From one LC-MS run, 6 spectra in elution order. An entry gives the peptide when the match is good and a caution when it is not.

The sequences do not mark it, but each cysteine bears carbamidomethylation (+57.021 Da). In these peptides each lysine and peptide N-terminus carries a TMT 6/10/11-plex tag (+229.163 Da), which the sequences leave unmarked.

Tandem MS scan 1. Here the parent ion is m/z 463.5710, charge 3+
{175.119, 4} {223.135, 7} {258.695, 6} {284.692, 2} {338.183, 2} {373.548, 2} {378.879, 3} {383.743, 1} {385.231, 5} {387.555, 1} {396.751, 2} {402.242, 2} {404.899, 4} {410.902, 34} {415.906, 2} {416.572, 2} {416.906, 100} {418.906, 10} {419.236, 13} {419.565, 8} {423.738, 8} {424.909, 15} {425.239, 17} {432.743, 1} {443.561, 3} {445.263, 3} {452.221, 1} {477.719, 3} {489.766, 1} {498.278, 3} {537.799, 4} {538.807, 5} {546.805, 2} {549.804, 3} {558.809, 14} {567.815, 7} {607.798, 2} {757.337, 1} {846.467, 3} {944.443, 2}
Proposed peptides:
#1 RLS[Phospho]YDNRR (90%)
Elemental formula: C52[13C]4H95N19[15N]O19P
Explained peaks: {"y1": 175.119, "y3^2": 223.135, "b3-98^2": 284.692, "b5-98^2": 423.738, "y3": 445.263, "b7-98^2": 558.809, "b7^2": 607.798, "b5-98": 846.467, "b5": 944.443}

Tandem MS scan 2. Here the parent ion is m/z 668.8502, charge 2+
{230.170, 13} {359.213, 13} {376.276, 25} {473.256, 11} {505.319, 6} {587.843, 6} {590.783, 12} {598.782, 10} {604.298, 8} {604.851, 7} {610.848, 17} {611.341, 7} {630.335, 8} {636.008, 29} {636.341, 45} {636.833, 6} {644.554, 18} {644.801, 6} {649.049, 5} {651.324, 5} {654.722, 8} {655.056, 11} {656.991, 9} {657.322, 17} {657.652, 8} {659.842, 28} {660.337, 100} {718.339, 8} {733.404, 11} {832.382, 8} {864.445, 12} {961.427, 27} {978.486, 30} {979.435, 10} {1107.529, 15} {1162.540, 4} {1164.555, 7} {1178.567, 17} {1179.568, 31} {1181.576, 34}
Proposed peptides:
#1 ENMNNEK (99%)
Elemental formula: C49[13C]8H95N13[15N]2O19S
Explained peaks: {"cleaved tag": 230.170, "b1": 359.213, "y1": 376.276, "b2": 473.256, "y2": 505.319, "b3": 604.298, "precursor-18^2": 659.842, "precursor-17^2": 660.337, "b4": 718.339, "y4": 733.404, "b5": 832.382, "y5": 864.445, "b6": 961.427, "y6": 978.486}

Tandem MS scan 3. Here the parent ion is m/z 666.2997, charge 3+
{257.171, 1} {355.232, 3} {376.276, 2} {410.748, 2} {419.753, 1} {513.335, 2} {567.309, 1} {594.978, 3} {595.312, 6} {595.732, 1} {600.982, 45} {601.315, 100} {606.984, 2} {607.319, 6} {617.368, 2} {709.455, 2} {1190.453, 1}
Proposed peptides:
#1 EAHS[Phospho]ES[Phospho]EEPVHK (90%)
Elemental formula: C73[13C]8H129N19[15N]2O33P2
Explained peaks: {"y2^2": 257.171, "y4^2": 355.232, "y1": 376.276, "y5-18^2": 410.748, "y5^2": 419.753, "y2": 513.335, "b3": 567.309, "b8-98^2": 595.732, "y4": 709.455, "b8-98": 1190.453}

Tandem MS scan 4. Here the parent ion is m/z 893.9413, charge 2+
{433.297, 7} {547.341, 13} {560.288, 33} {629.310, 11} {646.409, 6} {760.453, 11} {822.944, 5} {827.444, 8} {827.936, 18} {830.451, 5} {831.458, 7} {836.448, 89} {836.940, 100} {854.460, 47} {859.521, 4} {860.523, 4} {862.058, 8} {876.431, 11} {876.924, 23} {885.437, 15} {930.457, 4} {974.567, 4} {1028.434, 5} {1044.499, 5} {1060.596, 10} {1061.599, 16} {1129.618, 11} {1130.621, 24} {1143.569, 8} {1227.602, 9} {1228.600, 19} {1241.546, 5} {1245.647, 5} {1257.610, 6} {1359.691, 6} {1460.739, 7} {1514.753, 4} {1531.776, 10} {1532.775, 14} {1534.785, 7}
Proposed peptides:
#1 TNDS[Phospho]SNVNVNGK (95%)
Elemental formula: C64[13C]8H122N19[15N]2O29P
Explained peaks: {"y2": 433.297, "y3": 547.341, "b3": 560.288, "b4-98": 629.310, "y4": 646.409, "y5": 760.453, "y6": 859.521, "y6+i": 860.523, "y8": 1060.596, "y9-98": 1129.618, "y9": 1227.602}

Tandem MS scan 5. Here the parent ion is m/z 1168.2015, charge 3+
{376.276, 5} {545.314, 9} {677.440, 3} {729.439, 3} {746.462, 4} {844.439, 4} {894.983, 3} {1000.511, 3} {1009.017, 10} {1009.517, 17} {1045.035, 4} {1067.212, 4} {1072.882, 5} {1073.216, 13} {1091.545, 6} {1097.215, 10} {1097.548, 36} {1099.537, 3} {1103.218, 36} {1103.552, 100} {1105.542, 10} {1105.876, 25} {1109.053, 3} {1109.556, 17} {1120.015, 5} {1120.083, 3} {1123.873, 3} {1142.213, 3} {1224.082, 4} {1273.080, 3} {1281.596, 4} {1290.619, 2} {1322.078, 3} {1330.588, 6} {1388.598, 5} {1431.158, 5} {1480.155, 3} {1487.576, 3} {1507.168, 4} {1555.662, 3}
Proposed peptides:
#1 SIDALTENENNKNDAECS[Phospho]DS[Phospho]TTVK (85%)
#2 another sequence or form (15%)
Elemental formula: C128[13C]12H233N34[15N]3O60P2S
Explained peaks: {"y1": 376.276, "b3": 545.314, "y4": 677.440, "b5": 729.439, "y5-98": 746.462, "y5": 844.439, "b14-17^2": 1000.511, "b14^2": 1009.017, "b14^2+i": 1009.517, "b16^2": 1109.053, "y10-98": 1388.598, "b23-17^2": 1555.662}

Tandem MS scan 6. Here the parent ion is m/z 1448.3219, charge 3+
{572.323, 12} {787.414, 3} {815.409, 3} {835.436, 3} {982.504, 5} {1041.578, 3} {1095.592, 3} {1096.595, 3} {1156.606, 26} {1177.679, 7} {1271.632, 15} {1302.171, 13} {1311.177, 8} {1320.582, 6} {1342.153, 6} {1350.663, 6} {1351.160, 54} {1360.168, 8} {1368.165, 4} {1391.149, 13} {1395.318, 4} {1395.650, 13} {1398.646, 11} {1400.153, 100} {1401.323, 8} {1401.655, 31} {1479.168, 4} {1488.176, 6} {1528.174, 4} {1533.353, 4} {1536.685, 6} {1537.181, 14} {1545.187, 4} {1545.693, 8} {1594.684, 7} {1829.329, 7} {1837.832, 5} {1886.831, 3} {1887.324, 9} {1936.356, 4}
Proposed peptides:
#1 NIDNELIDDRYNESNNNCSETS[Phospho]NNLLFSENEK (30%)
#2 NIDNELIDDRYNESNNNCS[Phospho]ETSNNLLFSENEK (25%)
#3 NIDNELIDDRYNES[Phospho]NNNCSETSNNLLFSENEK (20%)
#4 NIDNELIDDRYNESNNNCSET[Phospho]SNNLLFSENEK (10%)
The fragments leave the site open.
Explained peaks for the leading candidate: {"b3": 572.323, "a5": 787.414, "b5": 815.409, "y5": 835.436, "y6": 982.504, "b7": 1041.578, "y7": 1095.592, "y7+i": 1096.595, "b8": 1156.606, "b9": 1271.632, "y24-98^2": 1545.187, "y24-98^2+i": 1545.693}

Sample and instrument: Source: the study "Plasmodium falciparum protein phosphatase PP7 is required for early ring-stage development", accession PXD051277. organism=Plasmodium falciparum 3D7. Sample details: strain: 3D7 DiCre PP7-HA:loxP; material: schizonts (saponin-lysed parasite pellet); medium: RPMI 1640 with Albumax II in human erythrocytes; extract: SMOAC phosphopeptide enrichment, basic reversed-phase fractionation; tmt channels: vehicle (DMSO) vs rapamycin-induced PP7 disruption, 5 each; fraction: fraction 4. Digested with trypsin. The fragmentation method was CID, and the measurements were made on Orbitrap Eclipse.